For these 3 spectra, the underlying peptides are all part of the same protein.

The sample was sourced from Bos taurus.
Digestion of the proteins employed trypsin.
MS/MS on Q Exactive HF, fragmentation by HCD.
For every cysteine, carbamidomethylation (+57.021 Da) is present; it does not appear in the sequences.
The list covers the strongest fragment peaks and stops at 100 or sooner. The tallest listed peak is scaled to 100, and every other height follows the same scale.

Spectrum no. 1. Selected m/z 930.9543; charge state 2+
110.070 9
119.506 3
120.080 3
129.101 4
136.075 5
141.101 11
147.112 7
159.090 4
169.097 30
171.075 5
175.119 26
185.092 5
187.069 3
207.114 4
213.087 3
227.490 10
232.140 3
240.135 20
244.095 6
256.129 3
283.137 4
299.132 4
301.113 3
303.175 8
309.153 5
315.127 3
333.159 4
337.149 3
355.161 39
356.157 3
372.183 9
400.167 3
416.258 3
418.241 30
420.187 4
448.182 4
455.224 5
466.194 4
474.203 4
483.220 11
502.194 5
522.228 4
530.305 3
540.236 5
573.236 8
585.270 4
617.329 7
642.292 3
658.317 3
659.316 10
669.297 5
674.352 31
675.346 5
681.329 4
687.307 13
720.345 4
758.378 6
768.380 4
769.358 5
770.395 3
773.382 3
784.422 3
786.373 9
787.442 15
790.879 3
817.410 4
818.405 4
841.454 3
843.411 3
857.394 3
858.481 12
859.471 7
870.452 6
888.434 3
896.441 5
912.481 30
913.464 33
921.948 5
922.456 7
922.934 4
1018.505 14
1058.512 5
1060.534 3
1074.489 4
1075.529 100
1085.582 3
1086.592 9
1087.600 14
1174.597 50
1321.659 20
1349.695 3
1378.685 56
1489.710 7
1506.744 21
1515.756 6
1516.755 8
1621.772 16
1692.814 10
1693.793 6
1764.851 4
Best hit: PAADQGFVGCALGSNIQR (0.99)
Fragment assignments:
120.080 imm(F)
141.101 a2
169.097 b2
175.119 y1
187.069 int AD
240.135 b3
301.113 int DQG
303.175 y2
315.127 int ADQ
337.149 b4-H2O
355.161 b4
416.258 y3
448.182 int DQGF
455.224 a5
466.194 b5-NH3
483.220 b5
522.228 b6-H2O
530.305 y4
540.236 b6
617.329 y5
659.316 a7
669.297 b7-H2O
674.352 y6
681.329 y13-NH3 2+
687.307 b7
758.378 a8
768.380 b8-H2O
769.358 b8-NH3
786.373 b8
787.442 y7
841.454 y8-NH3
843.411 b9
858.481 y8
921.948 prec-H2O 2+
922.456 prec-NH3 2+
1018.505 y9
1058.512 y10-NH3
1075.529 y10
1174.597 y11
1321.659 y12
1378.685 y13
1489.710 y14-NH3
1506.744 y14
1621.772 y15
1692.814 y16

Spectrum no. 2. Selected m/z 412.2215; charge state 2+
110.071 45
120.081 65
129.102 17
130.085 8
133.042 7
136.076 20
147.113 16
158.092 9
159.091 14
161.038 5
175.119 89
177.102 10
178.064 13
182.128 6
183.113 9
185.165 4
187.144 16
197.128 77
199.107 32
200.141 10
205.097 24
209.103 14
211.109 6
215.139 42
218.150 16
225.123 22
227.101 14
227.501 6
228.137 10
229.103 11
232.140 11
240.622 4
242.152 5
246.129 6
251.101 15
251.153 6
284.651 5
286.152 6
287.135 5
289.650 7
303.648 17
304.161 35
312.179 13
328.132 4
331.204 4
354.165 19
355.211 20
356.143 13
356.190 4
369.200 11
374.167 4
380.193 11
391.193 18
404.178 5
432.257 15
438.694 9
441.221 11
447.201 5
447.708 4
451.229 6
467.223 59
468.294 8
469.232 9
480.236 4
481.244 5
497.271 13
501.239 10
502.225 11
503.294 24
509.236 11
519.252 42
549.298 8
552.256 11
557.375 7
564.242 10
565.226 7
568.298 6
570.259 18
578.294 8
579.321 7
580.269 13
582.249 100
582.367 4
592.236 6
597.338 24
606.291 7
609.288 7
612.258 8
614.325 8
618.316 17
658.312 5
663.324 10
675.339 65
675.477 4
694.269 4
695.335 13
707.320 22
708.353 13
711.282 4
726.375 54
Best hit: PEEIHAK (0.99)
Fragment assignments:
110.071 imm(H)
129.102 y1-H2O
130.085 y1-NH3
147.113 y1
199.107 a2
200.141 y2-H2O
218.150 y2
227.101 b2
303.648 b5 2+
355.211 y3
356.143 b3
468.294 y4
469.232 b4
578.294 a5
579.321 y5-H2O
597.338 y5
606.291 b5
726.375 y6

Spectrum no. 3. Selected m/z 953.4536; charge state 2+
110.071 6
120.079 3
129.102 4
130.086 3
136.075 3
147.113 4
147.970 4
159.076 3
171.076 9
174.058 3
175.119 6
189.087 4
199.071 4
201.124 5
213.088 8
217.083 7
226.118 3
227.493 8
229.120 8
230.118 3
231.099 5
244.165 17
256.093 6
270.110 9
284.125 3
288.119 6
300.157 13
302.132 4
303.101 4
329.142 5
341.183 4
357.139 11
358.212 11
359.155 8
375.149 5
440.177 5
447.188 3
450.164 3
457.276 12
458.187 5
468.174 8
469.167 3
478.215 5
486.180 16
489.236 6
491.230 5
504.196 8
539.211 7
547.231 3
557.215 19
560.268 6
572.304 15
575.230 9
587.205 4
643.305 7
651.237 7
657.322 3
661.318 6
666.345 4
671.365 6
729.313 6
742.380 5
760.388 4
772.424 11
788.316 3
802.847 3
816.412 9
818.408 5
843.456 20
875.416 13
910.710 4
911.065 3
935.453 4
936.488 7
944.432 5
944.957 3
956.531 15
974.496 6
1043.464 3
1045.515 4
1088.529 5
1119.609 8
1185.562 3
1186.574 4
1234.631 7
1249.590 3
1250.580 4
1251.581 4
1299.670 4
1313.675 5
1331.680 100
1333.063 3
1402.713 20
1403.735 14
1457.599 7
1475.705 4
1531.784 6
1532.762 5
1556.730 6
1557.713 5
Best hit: N(deam)TGTEAPDYLATVDVNPK (0.99)
Fragment assignments:
129.102 y1-H2O
130.086 y1-NH3
136.075 imm(Y)
147.113 y1
159.076 int TG
189.087 a2
199.071 b2-H2O
201.124 int TV
213.088 int PD
217.083 b2
231.099 int TE
244.165 y2
256.093 b3-H2O
270.110 int GTE-H2O
284.125 int APD
288.119 int GTE
302.132 int TEA
329.142 int DVN
341.183 y3-NH3
357.139 b4-H2O
358.212 y3
359.155 int GTEA
375.149 b4
447.188 int APDY
457.276 y4
486.180 b5-H2O
489.236 int PDYL
504.196 b5
557.215 b6-H2O
560.268 int PDYLA
572.304 y5
575.230 b6
661.318 int PDYLAT
666.345 y12 2+
671.365 y6
772.424 y7
843.456 y8
944.957 prec-NH3 2+
956.531 y9
1119.609 y10
1234.631 y11
1313.675 y12-H2O
1331.680 y12
1402.713 y13
1531.784 y14

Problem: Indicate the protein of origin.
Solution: Methanethiol oxidase (SELENBP1, Q2KJ32).

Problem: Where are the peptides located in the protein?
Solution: NTGTEAPDYLATVDVNPK (35-52), PEEIHAK (124-130), PAADQGFVGCALGSNIQR (259-276).

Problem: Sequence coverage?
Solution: Residue count: 43 covered of 472 total (9%).